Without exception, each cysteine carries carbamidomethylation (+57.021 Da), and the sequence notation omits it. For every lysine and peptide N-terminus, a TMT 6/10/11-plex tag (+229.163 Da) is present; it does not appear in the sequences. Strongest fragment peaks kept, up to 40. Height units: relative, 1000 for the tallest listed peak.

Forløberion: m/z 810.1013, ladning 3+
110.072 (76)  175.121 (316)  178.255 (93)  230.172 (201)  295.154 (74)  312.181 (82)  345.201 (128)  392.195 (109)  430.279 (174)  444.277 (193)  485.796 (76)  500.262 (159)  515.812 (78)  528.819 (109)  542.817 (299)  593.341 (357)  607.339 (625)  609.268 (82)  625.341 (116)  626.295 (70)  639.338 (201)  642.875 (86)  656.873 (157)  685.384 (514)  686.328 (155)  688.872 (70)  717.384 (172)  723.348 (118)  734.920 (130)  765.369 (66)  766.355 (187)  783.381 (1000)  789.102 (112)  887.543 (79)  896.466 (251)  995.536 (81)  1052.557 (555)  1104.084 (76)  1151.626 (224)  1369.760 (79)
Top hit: DKANM[Oxidation]NEVGVIPGETSHR
Assignment confidence: confident
Next best: nothing close
Molecular formula: C96[13C]8H172N28[15N]2O34S; Precursor error: +9.8 ppm; Bond coverage: 11 of 17; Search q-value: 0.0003; Organism: Desulfitobacterium hafniense
Interpreted peaks:
y(1) +R	175.121
y(2) +H	312.181
y(4) +TS	500.262
y(6) +GE	686.328
y(7) +P	783.381
y(7)^2	392.195
y(8) +I	896.466
y(9) +V	995.536
y(10) +G	1052.557
y(11) +V	1151.626
b(1) +D	345.201
b(4) +KAN	887.543
b(4)^2	444.277
b(7)^2 +M[Oxidation]NE	639.338
b(8)^2 +V	688.872
b(9)^2 +G	717.384
y(2)-17	295.154
y(7)-18	765.369
y(7)-17	766.355
b(9)-64	1369.760
int PGETSH	609.268
immonium H	110.072
cleaved tag	230.172

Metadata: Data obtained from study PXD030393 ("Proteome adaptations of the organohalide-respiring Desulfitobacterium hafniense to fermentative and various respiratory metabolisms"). Species of origin: Desulfitobacterium hafniense DCB-2. Conditions of this sample: strain: DCB-2; material: cells; extract: OFF-Gel peptide fraction; fraction: 05. The enzyme used for digestion was trypsin. MS2 spectra: HCD, acquired on Orbitrap Fusion Lumos.